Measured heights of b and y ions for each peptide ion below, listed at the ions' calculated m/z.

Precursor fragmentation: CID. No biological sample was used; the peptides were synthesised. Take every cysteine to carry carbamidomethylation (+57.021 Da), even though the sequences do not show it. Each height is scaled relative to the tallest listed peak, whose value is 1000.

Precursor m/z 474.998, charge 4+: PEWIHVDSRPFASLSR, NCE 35
175.119, 21 [y1]
188.121, 1 [y3^2]
227.103, 99 [b2]
231.637, 6 [y4^2]
262.151, 14 [y2]
267.156, 1 [y5^2]
311.847, 5 [y8^3]
332.166, 376 [b5^2]
340.858, 6 [y9^3]
374.189, 37 [b9^3]
375.235, 23 [y3]
379.200, 9 [y10^3]
381.700, 76 [b6^2]
389.216, 35 [y7^2]
406.540, 28 [b10^3]
412.223, 46 [y11^3]
413.182, 91 [b3]
439.214, 94 [b7^2]
457.909, 461 [y12^3]
462.267, 65 [y4]
467.267, 17 [y8^2]
479.242, 4 [b12^3]
482.730, 4 [b8^2]
495.604, 109 [y13^3]
508.253, 33 [b13^3]
510.783, 1000 [y9^2]
526.266, 71 [b4]
533.304, 29 [y5]
545.947, 42 [b14^3]
557.630, 787 [y14^3]
560.780, 23 [b9^2]
568.296, 819 [y10^2]
574.958, 23 [b15^3]
600.644, 625 [y15^3]
609.307, 10 [b10^2]
617.831, 837 [y11^2]
663.325, 141 [b5]
680.373, 6 [y6]
682.841, 7 [b11^2]
686.360, 330 [y12^2]
718.359, 12 [b12^2]
742.902, 69 [y13^2]
761.875, 24 [b13^2]
762.393, 51 [b6]
777.425, 66 [y7]
835.942, 1 [y14^2]
877.420, 4 [b7]
933.526, 1 [y8]
1020.559, 2 [y9]
1120.553, 1 [b9]

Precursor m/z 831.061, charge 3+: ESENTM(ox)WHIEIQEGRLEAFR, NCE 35
318.179, 9 [y5^2]
322.187, 18 [y2]
346.124, 9 [b3]
393.224, 70 [y3]
396.230, 16 [y6^2]
424.741, 183 [y7^2]
460.167, 22 [b4]
489.262, 60 [y8^2]
516.198, 22 [b8^2]
522.267, 39 [y4]
553.291, 89 [y9^2]
561.215, 18 [b5]
572.740, 23 [b9^2]
609.833, 355 [y10^2]
635.351, 50 [y5]
637.261, 35 [b10^2]
674.354, 497 [y11^2]
708.250, 57 [b6]
730.896, 296 [y12^2]
757.833, 57 [b12^2]
791.452, 77 [y6]
799.426, 1000 [y13^2]
822.354, 696 [b13^2]
848.474, 42 [y7]
892.466, 812 [y14^2]
894.330, 46 [b7]
965.983, 294 [y15^2]
977.516, 17 [y8]
985.457, 87 [b16^2]
1016.507, 281 [y16^2]
1031.389, 52 [b8]
1049.979, 91 [b17^2]
1073.529, 206 [y17^2]
1085.497, 17 [b18^2]
1105.575, 28 [y9]
1138.050, 68 [y18^2]
1144.473, 37 [b9]
1159.031, 46 [b19^2]
1181.566, 11 [y19^2]
1218.659, 29 [y10]
1273.515, 25 [b10]
1347.702, 14 [y11]
1386.599, 5 [b11]
1460.786, 2 [y12]
1514.658, 18 [b12]
1643.701, 10 [b13]

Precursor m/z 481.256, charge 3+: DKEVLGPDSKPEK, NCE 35
147.113, 72 [y1]
187.090, 10 [b3^2]
187.108, 10 [y3^2]
244.129, 156 [b2]
251.155, 9 [y4^2]
276.155, 34 [y2]
293.166, 8 [b5^2]
294.671, 558 [y5^2]
321.676, 9 [b6^2]
352.185, 15 [y6^2]
370.203, 21 [b7^2]
373.172, 499 [b3]
373.208, 499 [y3]
400.711, 455 [y7^2]
427.716, 31 [b8^2]
429.222, 1000 [y8^2]
472.240, 315 [b4]
485.764, 104 [y9^2]
501.303, 51 [y4]
535.280, 487 [b10^2]
535.298, 487 [y10^2]
583.806, 21 [b11^2]
585.324, 314 [b5]
588.335, 195 [y5]
599.819, 835 [y11^2]
642.346, 224 [b6]
648.328, 324 [b12^2]
663.867, 22 [y12^2]
703.362, 129 [y6]
739.398, 41 [b7]
800.415, 117 [y7]
854.425, 237 [b8]
857.436, 177 [y8]
941.457, 20 [b9]
970.520, 26 [y9]
1069.552, 11 [b10]
1069.589, 11 [y10]
1166.605, 2 [b11]
1198.631, 3 [y11]

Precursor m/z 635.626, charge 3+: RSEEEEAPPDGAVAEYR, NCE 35
187.095, 1 [b3^2]
234.116, 2 [y3^2]
244.140, 11 [b2]
269.635, 2 [y4^2]
319.169, 11 [y5^2]
338.182, 59 [y2]
373.183, 7 [b3]
380.659, 24 [b6^2]
383.198, 8 [y7^2]
416.178, 80 [b7^2]
440.712, 6 [y8^2]
464.704, 35 [b8^2]
467.225, 48 [y3]
489.238, 17 [y9^2]
502.226, 12 [b4]
513.230, 22 [b9^2]
537.764, 961 [y10^2]
538.262, 1000 [y4]
570.744, 20 [b10^2]
573.283, 77 [y11^2]
599.255, 61 [b11^2]
631.268, 1 [b5]
684.307, 181 [b13^2]
702.326, 8 [y13^2]
708.367, 20 [y6]
719.826, 81 [b14^2]
760.311, 85 [b6]
765.389, 38 [y7]
784.347, 64 [b15^2]
831.348, 880 [b7]
831.368, 880 [y15^2]
865.879, 17 [b16^2]
880.416, 18 [y8]
928.401, 6 [b8]
977.469, 102 [y9]
1025.453, 1 [b9]
1074.521, 74 [y10]
1140.480, 6 [b10]
1145.559, 1 [y11]
1197.502, 1 [b11]
1268.539, 6 [b12]

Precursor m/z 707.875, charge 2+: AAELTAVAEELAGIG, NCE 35
246.145, 19 [y3]
272.124, 13 [b3]
317.182, 14 [y4]
385.208, 23 [b4]
430.266, 23 [y5]
486.256, 49 [b5]
557.293, 105 [b6]
559.309, 97 [y6]
656.361, 1000 [b7]
688.351, 154 [y7]
727.398, 121 [b8]
759.388, 881 [y8]
856.441, 133 [b9]
858.457, 86 [y9]
929.494, 49 [y10]
985.484, 40 [b10]
1030.542, 31 [y11]
1098.568, 53 [b11]
1143.626, 25 [y12]
1169.605, 100 [b12]
1226.626, 322 [b13]
1272.668, 1 [y13]
1339.710, 1 [b14]